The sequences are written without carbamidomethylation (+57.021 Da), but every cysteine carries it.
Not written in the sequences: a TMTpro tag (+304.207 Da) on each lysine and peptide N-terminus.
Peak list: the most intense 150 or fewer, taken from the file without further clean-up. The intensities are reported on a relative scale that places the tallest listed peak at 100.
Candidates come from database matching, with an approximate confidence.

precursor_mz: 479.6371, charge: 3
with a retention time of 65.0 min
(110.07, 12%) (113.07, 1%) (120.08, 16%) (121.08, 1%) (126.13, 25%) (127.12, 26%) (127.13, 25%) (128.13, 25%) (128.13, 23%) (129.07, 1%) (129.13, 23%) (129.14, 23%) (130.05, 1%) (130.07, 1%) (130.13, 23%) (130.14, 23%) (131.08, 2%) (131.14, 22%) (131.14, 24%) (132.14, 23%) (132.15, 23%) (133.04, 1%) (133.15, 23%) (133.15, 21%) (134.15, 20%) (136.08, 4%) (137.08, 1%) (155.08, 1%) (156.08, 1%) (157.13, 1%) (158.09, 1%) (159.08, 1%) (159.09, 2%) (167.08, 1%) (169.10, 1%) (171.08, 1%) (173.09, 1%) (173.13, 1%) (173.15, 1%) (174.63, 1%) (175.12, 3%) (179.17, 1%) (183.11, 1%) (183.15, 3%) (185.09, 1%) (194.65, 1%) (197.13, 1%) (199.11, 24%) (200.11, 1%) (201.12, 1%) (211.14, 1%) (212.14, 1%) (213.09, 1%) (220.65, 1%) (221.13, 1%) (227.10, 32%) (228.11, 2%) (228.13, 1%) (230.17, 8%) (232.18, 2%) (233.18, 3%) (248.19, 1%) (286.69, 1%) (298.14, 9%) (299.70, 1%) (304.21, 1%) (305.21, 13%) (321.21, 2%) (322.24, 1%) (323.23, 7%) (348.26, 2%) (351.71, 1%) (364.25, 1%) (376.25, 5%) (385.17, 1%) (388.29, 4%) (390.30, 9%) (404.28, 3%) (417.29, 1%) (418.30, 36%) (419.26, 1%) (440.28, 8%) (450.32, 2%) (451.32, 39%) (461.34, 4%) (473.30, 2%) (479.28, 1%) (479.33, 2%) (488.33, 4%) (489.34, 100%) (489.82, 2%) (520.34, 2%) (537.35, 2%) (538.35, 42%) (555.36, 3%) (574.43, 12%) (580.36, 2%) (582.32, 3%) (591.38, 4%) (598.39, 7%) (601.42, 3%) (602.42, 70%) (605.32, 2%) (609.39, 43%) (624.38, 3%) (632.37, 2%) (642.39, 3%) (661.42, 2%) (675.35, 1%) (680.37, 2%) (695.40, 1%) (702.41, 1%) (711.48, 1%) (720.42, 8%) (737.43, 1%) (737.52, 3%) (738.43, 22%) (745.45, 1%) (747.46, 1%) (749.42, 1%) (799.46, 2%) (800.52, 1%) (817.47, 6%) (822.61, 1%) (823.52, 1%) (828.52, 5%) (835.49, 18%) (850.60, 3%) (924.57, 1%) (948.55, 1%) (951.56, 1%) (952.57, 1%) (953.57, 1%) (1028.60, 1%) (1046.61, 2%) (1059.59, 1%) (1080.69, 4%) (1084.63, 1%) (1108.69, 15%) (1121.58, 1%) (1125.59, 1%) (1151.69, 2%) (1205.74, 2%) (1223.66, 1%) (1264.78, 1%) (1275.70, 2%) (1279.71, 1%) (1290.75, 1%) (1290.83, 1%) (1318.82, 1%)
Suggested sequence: IAIPEASK
How sure: 0.99
Alternatives: none found
Elemental formula: C53[13C]14H115N11[15N]4O18
Calculated monoisotopic mass: 1435.8896 Da
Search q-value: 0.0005
Neutral mass: 1435.889 Da
Stretches of unproven order: none
Fragment matches: 451.32 (y1+), 538.35 (y2+), 609.39 (y3+), 738.43 (y4+), 835.49 (y5+), 418.30 (b1+), 489.34 (b2+), 602.42 (b3+), 828.52 (b5+), 520.34 (y2-H2O+), 591.38 (y3-H2O+), 720.42 (y4-H2O+), 817.47 (y5-H2O+), 390.30 (a1+), 461.34 (a2+), 574.43 (a3+), 800.52 (a5+), 131.08 (internal AS-CO), 159.08 (internal AS), 183.15 (internal IP-CO), 199.11 (internal PE-CO), 211.14 (internal IP), 227.10 (internal PE), 298.14 (internal PEA), 385.17 (internal PEAS), 305.21 (whole tag), 126.13 (tag reporter), 127.12 (tag reporter), 127.13 (tag reporter), 128.13 (tag reporter), 128.13 (tag reporter), 129.13 (tag reporter), 129.14 (tag reporter), 130.13 (tag reporter), 130.14 (tag reporter), 131.14 (tag reporter), 131.14 (tag reporter), 132.14 (tag reporter), 132.15 (tag reporter), 133.15 (tag reporter), 133.15 (tag reporter), 134.15 (tag reporter), 200.11 (internal PE-CO 13C), 228.11 (internal PE 13C)

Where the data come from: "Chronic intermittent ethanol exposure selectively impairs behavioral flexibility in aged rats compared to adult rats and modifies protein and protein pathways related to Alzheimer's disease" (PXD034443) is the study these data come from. Source species: Rattus norvegicus. The sample: material: hippocampus; time: young adult (8 weeks old at start); tmt mix: ethanol gavage and water gavage rats; fraction: 10. Protease for the digest: trypsin. MS used: Q Exactive HF.